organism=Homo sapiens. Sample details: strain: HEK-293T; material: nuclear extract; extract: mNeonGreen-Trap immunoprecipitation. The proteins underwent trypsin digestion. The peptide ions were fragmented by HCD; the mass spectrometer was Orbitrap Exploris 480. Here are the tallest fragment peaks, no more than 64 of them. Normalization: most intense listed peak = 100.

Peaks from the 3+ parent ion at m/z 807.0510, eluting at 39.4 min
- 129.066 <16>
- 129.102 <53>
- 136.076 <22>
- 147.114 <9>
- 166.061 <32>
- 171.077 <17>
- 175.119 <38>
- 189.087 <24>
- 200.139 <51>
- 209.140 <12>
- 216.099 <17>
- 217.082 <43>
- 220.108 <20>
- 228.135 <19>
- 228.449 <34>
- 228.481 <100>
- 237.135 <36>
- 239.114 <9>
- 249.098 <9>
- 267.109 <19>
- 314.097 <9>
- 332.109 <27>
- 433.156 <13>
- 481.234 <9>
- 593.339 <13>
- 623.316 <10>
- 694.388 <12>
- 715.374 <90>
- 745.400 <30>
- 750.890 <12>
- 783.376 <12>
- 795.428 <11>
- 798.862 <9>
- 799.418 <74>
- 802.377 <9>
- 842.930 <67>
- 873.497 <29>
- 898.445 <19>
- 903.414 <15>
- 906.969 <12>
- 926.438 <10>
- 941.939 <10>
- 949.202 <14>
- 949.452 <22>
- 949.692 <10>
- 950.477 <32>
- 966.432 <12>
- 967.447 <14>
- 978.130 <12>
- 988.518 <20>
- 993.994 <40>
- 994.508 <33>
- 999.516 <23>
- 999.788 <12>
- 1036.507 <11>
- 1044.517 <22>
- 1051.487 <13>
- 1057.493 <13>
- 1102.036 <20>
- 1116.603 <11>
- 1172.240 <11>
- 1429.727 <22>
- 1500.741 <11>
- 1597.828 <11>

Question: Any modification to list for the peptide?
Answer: No modification to report.

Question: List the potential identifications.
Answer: TDDTSSQSPAPSEKDKPSSWLR - confident, 99%

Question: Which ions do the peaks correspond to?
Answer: 175.119 -> y1 +R | 745.400 -> y6 | 873.497 -> y7 +K | 988.518 -> y8 +D | 1116.603 -> y9 +K | 1429.727 -> y12 +PSE | 715.374 -> y12 2+ | 750.890 -> y13 2+ +A | 1597.828 -> y14 +P | 799.418 -> y14 2+ | 842.930 -> y15 2+ +S | 906.969 -> y16 2+ +Q | 950.477 -> y17 2+ +S | 993.994 -> y18 2+ +S | 1044.517 -> y19 2+ +T | 1102.036 -> y20 2+ +D | 217.082 -> b2 +TD | 332.109 -> b3 +D | 433.156 -> b4 +T | 898.445 -> y16-NH3 2+ | 314.097 -> b3-H2O | 189.087 -> a2 | 216.099 -> int(SQ)